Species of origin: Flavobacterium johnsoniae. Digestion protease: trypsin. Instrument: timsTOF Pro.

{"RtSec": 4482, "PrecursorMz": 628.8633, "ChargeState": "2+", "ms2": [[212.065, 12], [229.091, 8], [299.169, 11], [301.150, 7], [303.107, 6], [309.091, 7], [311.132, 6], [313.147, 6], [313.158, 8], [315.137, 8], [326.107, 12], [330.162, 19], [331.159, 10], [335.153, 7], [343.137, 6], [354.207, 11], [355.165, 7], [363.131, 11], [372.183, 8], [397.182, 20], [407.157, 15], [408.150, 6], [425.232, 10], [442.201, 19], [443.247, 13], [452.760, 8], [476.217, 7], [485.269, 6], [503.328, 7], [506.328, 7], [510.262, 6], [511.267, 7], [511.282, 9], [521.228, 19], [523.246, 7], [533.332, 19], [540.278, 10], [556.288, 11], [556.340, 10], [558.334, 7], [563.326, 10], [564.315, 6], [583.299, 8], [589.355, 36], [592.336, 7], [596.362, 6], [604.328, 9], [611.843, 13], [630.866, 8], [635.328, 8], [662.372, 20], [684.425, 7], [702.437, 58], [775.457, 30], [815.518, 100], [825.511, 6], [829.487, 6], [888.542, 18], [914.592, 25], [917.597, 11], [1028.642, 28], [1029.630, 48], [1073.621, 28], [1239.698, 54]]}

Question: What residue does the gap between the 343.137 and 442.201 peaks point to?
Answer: Observed difference: 99.064. Matching residue: valine (V). Residue mass: 99.068.

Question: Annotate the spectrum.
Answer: y5 589.355, y6 +L 702.437, y7 +L 815.518, y8 +V 914.592, y9 +N 1028.642, b2 +NN 229.091, b3 +N 343.137, b4 +V 442.201, y6-H2O 684.425, y10-NH3++ 563.326, b2-NH3 212.065, b3-NH3 326.107, a3 315.137, internal LLSE 443.247

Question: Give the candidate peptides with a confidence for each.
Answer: NNNVLLSELLK
Reliability: secure

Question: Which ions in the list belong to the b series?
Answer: b2, b3 and b4.

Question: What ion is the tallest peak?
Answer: m/z 815.518: y7, the last 7 residues (LLSELLK), charge 1+.

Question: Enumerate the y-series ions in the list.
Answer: y5, y6, y7, y8 and y9.